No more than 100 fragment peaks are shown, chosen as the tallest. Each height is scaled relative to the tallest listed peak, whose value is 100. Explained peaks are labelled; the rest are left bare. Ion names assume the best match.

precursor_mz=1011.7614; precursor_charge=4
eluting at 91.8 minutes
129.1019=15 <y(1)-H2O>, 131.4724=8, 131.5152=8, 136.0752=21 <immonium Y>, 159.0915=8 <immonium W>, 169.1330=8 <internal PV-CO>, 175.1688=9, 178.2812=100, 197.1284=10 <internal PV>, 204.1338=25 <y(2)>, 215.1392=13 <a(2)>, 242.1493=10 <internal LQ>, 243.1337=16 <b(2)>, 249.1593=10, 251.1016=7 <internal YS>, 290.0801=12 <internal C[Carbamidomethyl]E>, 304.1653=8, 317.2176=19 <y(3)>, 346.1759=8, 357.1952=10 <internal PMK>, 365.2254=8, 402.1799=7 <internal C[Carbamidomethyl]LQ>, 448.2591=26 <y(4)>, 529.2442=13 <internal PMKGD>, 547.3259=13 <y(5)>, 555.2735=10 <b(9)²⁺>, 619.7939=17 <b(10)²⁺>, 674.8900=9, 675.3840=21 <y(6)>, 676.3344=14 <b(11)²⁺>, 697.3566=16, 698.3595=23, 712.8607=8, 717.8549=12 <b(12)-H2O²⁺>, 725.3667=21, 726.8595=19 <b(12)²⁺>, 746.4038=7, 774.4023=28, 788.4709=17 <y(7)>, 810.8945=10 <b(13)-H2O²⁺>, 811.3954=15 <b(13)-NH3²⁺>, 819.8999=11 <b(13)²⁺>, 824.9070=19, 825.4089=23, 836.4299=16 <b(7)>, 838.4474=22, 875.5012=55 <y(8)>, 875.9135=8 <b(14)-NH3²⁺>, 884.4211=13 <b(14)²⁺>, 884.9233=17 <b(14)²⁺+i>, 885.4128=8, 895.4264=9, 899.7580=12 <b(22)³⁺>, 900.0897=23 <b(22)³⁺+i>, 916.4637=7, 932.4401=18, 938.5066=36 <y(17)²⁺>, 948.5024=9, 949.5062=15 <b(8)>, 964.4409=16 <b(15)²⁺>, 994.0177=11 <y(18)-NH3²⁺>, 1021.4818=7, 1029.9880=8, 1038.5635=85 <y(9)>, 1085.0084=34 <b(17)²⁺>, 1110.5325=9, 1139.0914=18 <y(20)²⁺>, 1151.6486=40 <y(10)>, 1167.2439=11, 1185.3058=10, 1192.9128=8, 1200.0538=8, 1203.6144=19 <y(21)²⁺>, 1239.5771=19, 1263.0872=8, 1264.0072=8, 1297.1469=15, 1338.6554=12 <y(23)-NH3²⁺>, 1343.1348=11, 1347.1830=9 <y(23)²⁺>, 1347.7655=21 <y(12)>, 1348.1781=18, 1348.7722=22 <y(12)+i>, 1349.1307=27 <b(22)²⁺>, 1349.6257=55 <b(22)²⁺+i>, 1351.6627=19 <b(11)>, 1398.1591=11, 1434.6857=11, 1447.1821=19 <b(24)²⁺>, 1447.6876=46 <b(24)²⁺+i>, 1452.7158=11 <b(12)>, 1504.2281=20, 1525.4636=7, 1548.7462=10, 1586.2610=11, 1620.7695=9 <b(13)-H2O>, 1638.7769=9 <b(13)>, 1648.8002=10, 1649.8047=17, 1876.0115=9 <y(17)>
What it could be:
1) IEKVNDHIC[Carbamidomethyl]EITWEC[Carbamidomethyl]LQPMKGDPVIYSLQVMLGK 99%
PTMs: carbamidomethylation on C9 and carbamidomethylation on C15 | Chemical formula: C179H287N45O53S4 | Intensity explained: 63% | Bonds covered: 21 of 33 | Source protein: Fibronectin type-III domain-containing protein 3A (FNDC3A, Q9Y2H6) | Precursor neutral mass: 4043.016 Da | Order not shown by the fragments: I1-E2, K3-H7, L16-Q17, P18-D22, P23-V24, G33-K34

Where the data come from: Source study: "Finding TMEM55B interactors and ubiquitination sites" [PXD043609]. The sample is from Homo sapiens. The study asks how the lysosomal protein TMEM55B coordinates cellular responses to oxidative stress. GFP-tagged TMEM55B (wild type or the PPXY-motif mutant P66A) was immunoprecipitated from U2OS cells treated with or without sodium arsenite, and the interactors and ubiquitination sites of TMEM55B were identified by mass spectrometry. Conditions of this sample: strain: U2OS; material: cells; genotype: overexpression of TMEM55B-GFP; extract: GFP immunoprecipitation, gel bands. The peptides result from digestion with trypsin. Acquisition: HCD on Orbitrap Fusion Lumos.